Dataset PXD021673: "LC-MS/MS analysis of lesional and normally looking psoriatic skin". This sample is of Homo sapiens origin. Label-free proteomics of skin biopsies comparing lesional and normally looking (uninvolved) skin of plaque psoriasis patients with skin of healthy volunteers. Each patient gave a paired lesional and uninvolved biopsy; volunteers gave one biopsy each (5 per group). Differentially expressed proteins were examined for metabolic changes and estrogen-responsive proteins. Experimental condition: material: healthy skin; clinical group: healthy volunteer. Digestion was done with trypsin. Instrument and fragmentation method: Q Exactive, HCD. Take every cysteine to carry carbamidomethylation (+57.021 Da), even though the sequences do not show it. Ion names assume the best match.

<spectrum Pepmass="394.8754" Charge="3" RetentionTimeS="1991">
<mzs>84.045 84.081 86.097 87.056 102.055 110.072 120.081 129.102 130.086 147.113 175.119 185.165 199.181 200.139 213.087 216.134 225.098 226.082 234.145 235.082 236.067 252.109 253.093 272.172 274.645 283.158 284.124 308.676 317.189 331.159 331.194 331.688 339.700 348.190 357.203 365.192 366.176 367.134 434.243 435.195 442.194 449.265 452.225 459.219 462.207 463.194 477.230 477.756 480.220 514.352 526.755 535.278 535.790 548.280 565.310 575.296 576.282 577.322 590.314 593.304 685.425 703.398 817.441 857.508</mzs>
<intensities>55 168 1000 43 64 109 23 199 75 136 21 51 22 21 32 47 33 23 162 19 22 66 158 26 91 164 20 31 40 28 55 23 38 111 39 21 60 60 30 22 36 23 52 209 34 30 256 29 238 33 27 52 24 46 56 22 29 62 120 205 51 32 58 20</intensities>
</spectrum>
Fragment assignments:
m/z 147.113: y1 +K
m/z 234.145: y2 +S
m/z 348.190: y3 +N
m/z 477.230: y4 +E
m/z 590.314: y5 +L
m/z 703.398: y6 +L
m/z 817.441: y7 +N
m/z 477.756: y8²⁺ +H
m/z 366.176: b3 +LDH
m/z 480.220: b4 +N
m/z 593.304: b5 +L
m/z 129.102: y1-H2O
m/z 130.086: y1-NH3
m/z 216.134: y2-H2O
m/z 331.159: y3-NH3
m/z 459.219: y4-H2O
m/z 526.755: y9-NH3²⁺
m/z 462.207: b4-H2O
m/z 463.194: b4-NH3
m/z 575.296: b5-H2O
m/z 576.282: b5-NH3
m/z 452.225: a4
m/z 565.310: a5
m/z 225.098: internal-DH-CO
m/z 252.109: internal-HN
m/z 253.093: internal-DH
m/z 365.192: internal-HNL
m/z 367.134: internal-DHN
m/z 84.045: E-H2O immonium
m/z 84.081: K-NH3 immonium
m/z 86.097: L/I immonium
m/z 87.056: N immonium
m/z 102.055: E immonium
m/z 110.072: H immonium
Peptide matches:
1. LDHNLLENSK	0.99
Modifications: none
Molecular formula: C50H83N15O18
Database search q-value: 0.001
Taxon: Homo sapiens
Peptide ends: one end was not made by the enzyme
Stretches of unproven order: L1-D2